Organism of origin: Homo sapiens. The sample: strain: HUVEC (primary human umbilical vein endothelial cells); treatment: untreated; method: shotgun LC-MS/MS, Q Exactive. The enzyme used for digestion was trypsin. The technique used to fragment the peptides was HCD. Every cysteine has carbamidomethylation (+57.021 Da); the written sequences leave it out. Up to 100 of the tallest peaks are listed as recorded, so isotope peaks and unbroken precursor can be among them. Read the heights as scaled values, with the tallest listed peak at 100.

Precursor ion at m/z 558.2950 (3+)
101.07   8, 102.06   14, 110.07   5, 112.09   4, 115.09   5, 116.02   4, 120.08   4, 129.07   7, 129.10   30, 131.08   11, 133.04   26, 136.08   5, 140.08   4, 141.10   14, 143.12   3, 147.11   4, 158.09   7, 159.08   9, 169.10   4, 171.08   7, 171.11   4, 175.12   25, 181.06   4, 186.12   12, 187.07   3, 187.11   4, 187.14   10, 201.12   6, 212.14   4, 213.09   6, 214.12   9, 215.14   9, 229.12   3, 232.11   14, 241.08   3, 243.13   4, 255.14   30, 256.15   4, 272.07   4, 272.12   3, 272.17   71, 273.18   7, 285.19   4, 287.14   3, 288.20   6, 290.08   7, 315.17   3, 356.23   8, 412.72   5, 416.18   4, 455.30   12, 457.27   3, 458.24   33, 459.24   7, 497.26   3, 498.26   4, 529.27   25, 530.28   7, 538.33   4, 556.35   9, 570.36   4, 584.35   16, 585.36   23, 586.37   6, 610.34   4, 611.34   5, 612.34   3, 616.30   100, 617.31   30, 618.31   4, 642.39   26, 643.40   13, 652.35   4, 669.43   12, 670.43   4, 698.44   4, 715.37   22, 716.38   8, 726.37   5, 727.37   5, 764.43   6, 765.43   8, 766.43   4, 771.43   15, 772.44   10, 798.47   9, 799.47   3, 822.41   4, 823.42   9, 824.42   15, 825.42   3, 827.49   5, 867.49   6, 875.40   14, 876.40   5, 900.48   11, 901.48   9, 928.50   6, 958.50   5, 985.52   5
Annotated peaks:
175.12 y1
272.17 y2
458.24 y4
529.27 y5
616.30 y6
715.37 y7
875.40 y8
285.19 b3
356.23 b4
455.30 b5
556.35 b6
669.43 b7
798.47 b8
958.50 b9
158.09 y1-NH3
255.14 y2-NH3
538.33 b6-H2O
129.10 a2
101.07 internal AG-CO
129.07 internal AG
131.08 internal SA-CO
143.12 internal AV-CO
159.08 internal SA
169.10 internal VS-H2O
171.11 internal AV
186.12 internal GK
187.07 internal GE
187.11 internal VS
187.14 internal TL-CO
201.12 internal VT
215.14 internal TL
243.13 internal LE
272.07 internal EC-H2O
290.08 internal EC
315.17 internal VSAG
102.06 imm. E
112.09 imm. R-NH3
133.04 imm. C(cam)
256.15 y2-NH3 iso1
273.18 y2 iso1
459.24 y4 iso1
530.28 y5 iso1
617.31 y6 iso1
618.31 y6 iso2
716.38 y7 iso1
799.47 b8 iso1
876.40 y8 iso1
Assignment: VGKAVTLECVSAGEPR
Reliability: almost certain, 99%
Modifications: only the fixed ones
Molecular formula: C70H121N21O24S
Monoisotopic mass: 1671.8614 Da
Bonds covered: 12 of 15
Protein match: Basement membrane-specific heparan sulfate proteoglycan core protein (HSPG2, P98160)
Taxon: Homo sapiens
Measured neutral mass: 1671.863 Da
Residues whose order the peaks leave open: V1-K3, G13-E14